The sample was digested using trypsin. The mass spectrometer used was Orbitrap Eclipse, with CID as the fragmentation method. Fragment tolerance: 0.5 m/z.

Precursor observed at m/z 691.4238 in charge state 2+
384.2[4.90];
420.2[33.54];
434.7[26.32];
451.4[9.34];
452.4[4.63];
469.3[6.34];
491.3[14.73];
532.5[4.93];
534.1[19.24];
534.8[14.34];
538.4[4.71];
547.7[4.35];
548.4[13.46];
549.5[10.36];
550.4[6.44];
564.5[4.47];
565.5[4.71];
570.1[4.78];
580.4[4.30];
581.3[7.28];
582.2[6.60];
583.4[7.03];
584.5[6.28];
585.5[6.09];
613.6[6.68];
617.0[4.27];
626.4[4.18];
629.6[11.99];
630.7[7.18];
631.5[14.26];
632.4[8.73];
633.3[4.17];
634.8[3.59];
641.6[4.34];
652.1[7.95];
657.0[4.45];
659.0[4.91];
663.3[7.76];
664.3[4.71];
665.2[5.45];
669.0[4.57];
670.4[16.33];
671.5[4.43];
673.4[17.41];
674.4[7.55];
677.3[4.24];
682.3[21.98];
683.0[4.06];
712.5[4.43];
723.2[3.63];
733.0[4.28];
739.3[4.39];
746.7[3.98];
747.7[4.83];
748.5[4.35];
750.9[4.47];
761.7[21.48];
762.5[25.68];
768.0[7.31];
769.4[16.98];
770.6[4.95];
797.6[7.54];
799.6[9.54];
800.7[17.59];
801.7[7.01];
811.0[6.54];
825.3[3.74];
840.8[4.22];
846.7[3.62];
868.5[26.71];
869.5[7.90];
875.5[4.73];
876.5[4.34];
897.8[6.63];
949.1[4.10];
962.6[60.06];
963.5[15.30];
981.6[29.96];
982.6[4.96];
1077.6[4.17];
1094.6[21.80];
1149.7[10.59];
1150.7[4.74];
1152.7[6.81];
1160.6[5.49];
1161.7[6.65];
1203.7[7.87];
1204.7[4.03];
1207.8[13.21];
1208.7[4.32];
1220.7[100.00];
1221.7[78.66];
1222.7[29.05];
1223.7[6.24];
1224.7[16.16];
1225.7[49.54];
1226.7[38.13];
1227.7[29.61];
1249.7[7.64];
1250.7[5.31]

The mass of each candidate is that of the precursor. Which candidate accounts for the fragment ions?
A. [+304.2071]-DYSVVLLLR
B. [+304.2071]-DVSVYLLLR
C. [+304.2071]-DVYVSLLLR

Chosen: A ([+304.2071]-DYSVVLLLR).

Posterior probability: 99%
Ions assigned:
420.2: b1
583.4: b2
670.4: b3
671.5: b3 isotope
682.3: p-H2O++
712.5: y6
769.4: b4
770.6: b4 isotope
799.6: y7
868.5: b5
869.5: b5 isotope
962.6: y8
963.5: y8 isotope
981.6: b6
982.6: b6 isotope
1094.6: b7
1207.8: b8
1208.7: b8 isotope